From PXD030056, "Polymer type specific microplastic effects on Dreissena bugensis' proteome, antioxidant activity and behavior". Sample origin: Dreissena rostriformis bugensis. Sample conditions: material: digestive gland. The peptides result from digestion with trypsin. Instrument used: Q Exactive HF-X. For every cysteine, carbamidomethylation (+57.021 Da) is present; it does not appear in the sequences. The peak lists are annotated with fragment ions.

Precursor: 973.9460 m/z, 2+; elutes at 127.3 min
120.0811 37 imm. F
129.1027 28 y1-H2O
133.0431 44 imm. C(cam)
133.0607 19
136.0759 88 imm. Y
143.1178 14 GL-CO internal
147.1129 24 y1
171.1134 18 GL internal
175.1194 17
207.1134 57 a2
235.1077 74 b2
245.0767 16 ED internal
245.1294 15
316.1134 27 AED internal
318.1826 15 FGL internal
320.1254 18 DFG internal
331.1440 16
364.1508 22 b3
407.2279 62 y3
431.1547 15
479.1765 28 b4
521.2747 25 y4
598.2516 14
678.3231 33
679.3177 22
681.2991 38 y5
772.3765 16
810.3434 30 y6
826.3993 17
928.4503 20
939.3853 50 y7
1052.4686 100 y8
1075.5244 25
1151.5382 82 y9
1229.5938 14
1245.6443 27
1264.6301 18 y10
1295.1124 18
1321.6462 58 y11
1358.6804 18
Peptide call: YAEDFGLVLEECNPYK (almost certain)
Mods: only the fixed ones
Formula: C88H127N19O29S
Matched intensity: 76%
Backbone bonds with an ion: 13 of 15
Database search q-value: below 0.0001